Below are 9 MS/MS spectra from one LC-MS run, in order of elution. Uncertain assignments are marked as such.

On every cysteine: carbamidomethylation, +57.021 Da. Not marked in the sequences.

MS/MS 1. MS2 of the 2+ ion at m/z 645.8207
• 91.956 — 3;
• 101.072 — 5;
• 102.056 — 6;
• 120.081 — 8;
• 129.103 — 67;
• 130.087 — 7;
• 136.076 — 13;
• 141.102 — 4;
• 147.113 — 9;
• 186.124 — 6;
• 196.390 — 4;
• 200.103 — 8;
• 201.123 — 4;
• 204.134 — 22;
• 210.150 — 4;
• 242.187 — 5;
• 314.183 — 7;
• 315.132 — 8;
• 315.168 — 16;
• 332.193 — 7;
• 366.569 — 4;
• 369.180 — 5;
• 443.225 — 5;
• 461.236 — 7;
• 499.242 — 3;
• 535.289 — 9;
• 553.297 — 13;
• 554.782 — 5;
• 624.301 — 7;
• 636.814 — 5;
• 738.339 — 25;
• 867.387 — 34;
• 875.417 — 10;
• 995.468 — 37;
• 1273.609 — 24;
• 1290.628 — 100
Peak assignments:
imm Q: 101.072
imm E: 102.056
y1-H2O: 129.103
y1-NH3: 130.087
imm Y: 136.076
y1: 147.113
y2-H2O: 186.124
y2: 204.134
internal IK: 242.187
y3-H2O: 314.183
internal EQG: 315.132
y3-NH3: 315.168
y3: 332.193
y4-H2O: 443.225
y4: 461.236
b5-H2O: 535.289
b5: 553.297
y9 2+: 554.782
y5: 624.301
parent-H2O 2+: 636.814
y6: 738.339
y7: 867.387
y8: 995.468
parent: 1290.628
First choice: (-17.03)-QAIKENYEQGK
Certainty: near certain
PTMs: cyclisation to pyroglutamate on the N-terminus | Bonds covered: 9 of 10 | Source protein: Uridylate kinase (URA6, Q59KZ3) | Order not fixed by the main ion series: Q1-A2

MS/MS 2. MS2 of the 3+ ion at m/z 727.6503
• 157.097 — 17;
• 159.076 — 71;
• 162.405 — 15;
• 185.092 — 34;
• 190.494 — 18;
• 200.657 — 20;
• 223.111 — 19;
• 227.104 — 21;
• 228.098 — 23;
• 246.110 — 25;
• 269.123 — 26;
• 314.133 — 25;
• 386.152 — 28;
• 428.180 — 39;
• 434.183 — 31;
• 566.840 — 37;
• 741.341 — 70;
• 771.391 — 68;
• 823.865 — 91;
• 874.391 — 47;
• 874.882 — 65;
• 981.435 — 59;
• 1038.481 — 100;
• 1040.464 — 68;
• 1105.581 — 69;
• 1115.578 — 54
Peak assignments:
b2: 159.076
b3-H2O: 228.098
b3: 246.110
b5: 434.183
y13 2+: 823.865
y14 2+: 874.391
y8: 1038.481
y18 2+: 1040.464
First choice: TGSSTTTSCM(+15.99)LGCFRDQQK
Certainty: very likely
PTMs: oxidation on M10 | Bonds covered: 6 of 18 | Source protein: GTP cyclohydrolase 1 (CAALFM_C504720CA, A0A1D8PP19) | Order not fixed by the main ion series: S4-T5, T7-L11, G12-K19

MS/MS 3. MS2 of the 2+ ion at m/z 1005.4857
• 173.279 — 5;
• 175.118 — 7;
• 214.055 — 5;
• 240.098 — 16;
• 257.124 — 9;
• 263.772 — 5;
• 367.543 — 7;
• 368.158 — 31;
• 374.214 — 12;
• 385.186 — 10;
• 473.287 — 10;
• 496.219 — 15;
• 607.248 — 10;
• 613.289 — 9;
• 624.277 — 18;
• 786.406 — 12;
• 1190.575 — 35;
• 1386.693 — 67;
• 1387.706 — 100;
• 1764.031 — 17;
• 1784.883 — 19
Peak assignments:
y1: 175.118
b2: 240.098
internal QQ: 257.124
b3: 368.158
y3: 374.214
internal QQQ: 385.186
y4: 473.287
b4: 496.219
b5-NH3: 607.248
b5: 624.277
y11: 1190.575
y13: 1386.693
y13 M+1: 1387.706
First choice: (-17.03)-QQQQQPVSTSEGQQVAQR
Certainty: very likely
PTMs: cyclisation to pyroglutamate on the N-terminus | Bonds covered: 8 of 17 | Source protein: GTP-binding protein RHO1 (RHO1, O42825) | Order not fixed by the main ion series: Q1-Q2, P6-V7, S8-Q14, A16-Q17

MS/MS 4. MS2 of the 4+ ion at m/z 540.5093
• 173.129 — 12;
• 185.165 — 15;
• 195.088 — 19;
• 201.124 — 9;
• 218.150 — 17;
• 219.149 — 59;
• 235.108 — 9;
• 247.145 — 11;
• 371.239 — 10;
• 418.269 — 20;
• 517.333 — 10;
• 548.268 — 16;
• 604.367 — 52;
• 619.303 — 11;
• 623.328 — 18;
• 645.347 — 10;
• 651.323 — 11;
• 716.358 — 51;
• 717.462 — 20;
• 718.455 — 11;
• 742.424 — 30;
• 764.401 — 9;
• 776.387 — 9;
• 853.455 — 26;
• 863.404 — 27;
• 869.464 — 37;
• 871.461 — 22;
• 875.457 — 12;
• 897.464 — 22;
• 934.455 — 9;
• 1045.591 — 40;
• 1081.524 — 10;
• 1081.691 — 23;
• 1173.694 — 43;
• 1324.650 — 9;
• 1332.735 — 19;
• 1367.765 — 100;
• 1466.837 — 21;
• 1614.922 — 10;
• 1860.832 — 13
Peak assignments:
y6: 776.387
y8: 934.455
y9: 1081.524
y11: 1324.650
y15: 1860.832
First choice: GKLDEEYKDFASDQEKEK
Certainty: very likely
PTMs: none | Bonds covered: 5 of 17 | Source protein: Heat shock protein homolog SSE1 (MSI3, Q96VB9) | Order not fixed by the main ion series: G1-L3, D4-Y7, K8-D9, A11-S12, D13-K18

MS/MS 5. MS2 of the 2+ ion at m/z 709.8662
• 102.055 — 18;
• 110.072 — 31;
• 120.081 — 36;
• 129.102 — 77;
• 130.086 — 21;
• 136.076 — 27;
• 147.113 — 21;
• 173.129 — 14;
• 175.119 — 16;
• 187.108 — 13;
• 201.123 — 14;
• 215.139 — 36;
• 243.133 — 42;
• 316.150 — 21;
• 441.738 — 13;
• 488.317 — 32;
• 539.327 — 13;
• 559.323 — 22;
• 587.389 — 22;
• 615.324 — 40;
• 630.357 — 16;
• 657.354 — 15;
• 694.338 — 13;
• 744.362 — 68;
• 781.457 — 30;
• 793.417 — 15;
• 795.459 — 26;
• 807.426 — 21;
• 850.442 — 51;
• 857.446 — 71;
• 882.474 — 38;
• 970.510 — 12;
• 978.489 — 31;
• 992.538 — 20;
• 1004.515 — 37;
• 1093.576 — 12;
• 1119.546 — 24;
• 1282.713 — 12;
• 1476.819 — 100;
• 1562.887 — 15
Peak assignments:
imm E: 102.055
imm F: 120.081
y1: 175.119
b2: 187.108
internal SLD: 316.150
y6: 615.324
b6-H2O: 657.354
y7: 744.362
y8: 857.446
y9: 1004.515
y10: 1119.546
First choice: VSLDFIESNPAAR
Certainty: near certain
PTMs: none | Bonds covered: 7 of 12 | Source protein: Phenylalanine--tRNA ligase alpha subunit (FRS2, A0A1D8PCT4) | Order not fixed by the main ion series: V1-S2, S8-A12
Another precursor seems to contribute: ELAEQGYAGVEVR (2+, m/z 710.86): b2 243.133, y5 559.323, y6 630.357, y7 793.417, y8 850.442

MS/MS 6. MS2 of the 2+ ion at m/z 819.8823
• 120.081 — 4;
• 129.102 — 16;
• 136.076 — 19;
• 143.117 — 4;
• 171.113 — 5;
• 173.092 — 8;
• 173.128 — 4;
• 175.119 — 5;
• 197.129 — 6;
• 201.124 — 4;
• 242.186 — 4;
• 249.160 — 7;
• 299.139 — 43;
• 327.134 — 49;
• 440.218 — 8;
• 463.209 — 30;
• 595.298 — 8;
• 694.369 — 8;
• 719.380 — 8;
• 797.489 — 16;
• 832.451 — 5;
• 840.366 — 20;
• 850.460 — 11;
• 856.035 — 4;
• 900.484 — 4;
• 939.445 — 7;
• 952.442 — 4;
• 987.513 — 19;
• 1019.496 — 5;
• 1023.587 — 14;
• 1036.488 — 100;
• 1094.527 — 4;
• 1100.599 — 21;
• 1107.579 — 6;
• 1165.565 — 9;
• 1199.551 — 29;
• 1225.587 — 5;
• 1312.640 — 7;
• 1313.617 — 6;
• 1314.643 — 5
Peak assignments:
imm Y: 136.076
y1: 175.119
internal PV: 197.129
a2: 299.139
b2: 327.134
b3: 440.218
y4: 463.209
y7: 840.366
y9: 1036.488
y10: 1199.551
y11: 1312.640
First choice: YYIYPVYVDGACR
Certainty: near certain
PTMs: only the fixed ones | Bonds covered: 6 of 12 | Source protein: Ribonuclease H (CAALFM_C602880WA, A0A1D8PQ03) | Order not fixed by the main ion series: P5-V6, Y7-D9, G10-C12

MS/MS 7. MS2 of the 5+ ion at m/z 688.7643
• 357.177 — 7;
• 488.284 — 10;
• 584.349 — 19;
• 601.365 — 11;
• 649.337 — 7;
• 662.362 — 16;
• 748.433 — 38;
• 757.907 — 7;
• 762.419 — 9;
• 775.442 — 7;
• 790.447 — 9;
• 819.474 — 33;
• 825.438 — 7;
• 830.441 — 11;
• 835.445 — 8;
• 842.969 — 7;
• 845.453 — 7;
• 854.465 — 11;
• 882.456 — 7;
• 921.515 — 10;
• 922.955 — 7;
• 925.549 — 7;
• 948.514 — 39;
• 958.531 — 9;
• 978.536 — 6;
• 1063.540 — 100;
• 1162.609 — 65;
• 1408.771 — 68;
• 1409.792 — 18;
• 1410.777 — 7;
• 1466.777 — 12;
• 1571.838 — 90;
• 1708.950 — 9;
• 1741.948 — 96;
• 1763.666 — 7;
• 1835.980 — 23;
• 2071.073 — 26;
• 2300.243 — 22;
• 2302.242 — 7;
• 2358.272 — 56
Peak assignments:
internal LADG: 357.177
y14 2+: 757.907
y8: 830.441
y16 2+: 842.969
y9: 958.531
y19 2+: 978.536
b21 2+: 1063.540
y15: 1571.838
y17: 1741.948
y20: 2071.073
First choice: VLADGIQKTQDTVDDVGIGAEDIKKGAEAINQK
Certainty: very likely
PTMs: none | Bonds covered: 9 of 32 | Source protein: Asr2p (ASR2, A0A1D8PTU7) | Order not fixed by the main ion series: V1-V13, D15-V16, A20-E21, D22-K24, G26-K33
Another precursor seems to contribute: TNVDEAFIDVVR (2+, m/z 689.36): y4 488.284, y5 601.365, y6 748.433, y7 819.474, y8 948.514, y10 1162.609

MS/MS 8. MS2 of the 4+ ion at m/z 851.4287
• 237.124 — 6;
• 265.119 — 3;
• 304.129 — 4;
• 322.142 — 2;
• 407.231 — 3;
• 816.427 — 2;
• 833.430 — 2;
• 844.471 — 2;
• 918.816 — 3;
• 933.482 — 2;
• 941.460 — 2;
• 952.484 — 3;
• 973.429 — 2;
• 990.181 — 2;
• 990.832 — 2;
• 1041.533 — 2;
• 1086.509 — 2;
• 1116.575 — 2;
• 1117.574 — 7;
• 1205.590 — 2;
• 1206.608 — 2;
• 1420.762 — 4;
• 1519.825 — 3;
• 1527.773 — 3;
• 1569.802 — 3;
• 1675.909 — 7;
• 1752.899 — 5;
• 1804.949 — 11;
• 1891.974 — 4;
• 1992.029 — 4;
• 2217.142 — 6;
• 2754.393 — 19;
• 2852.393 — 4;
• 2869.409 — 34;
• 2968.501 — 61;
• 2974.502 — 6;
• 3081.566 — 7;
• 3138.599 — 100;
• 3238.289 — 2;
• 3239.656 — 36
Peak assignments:
a2: 237.124
b2: 265.119
b3-H2O: 304.129
b3: 322.142
y22 3+: 816.427
y8: 844.471
y24 3+: 918.816
y26 3+: 990.181
y12: 1420.762
y13: 1519.825
y28 2+: 1569.802
y15: 1675.909
y16: 1804.949
y24: 2754.393
y25-NH3: 2852.393
y25: 2869.409
y26: 2968.501
y27: 3081.566
y28: 3138.599
y29: 3239.656
First choice: YTGIVDCFKRTAADEGVVSFWRGNTANVIR
Certainty: very likely
PTMs: only the fixed ones | Bonds covered: 12 of 29 | Source protein: ADP/ATP translocase (PET9, Q5A516) | Order not fixed by the main ion series: C7-F8, K9-D14, G16-V17, S19-R22, G23-R30

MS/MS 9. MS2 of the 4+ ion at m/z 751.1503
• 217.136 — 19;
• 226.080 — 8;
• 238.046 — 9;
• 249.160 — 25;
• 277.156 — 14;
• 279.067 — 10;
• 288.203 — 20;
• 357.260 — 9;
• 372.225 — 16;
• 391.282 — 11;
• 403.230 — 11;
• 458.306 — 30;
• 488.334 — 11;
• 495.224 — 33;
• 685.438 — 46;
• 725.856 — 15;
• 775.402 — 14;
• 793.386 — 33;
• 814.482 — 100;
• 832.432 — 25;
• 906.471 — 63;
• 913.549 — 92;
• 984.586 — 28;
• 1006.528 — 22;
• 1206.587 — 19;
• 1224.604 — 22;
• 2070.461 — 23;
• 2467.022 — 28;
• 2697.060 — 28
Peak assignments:
a2: 217.136
y2: 288.203
y4: 458.306
y6: 685.438
y7: 814.482
y8: 913.549
y9: 984.586
First choice: MIKDNISKEFENVNLNQAVENLGLIR
Certainty: toss-up

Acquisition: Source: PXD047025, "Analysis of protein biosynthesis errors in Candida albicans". Sample species: Candida albicans. Conditions of this sample: strain: T0; genotype: wild type; material: cells; medium: YPD; time: exponential phase (OD 1.0-1.5). Digestion of the proteins employed trypsin. Instrument = Q Exactive.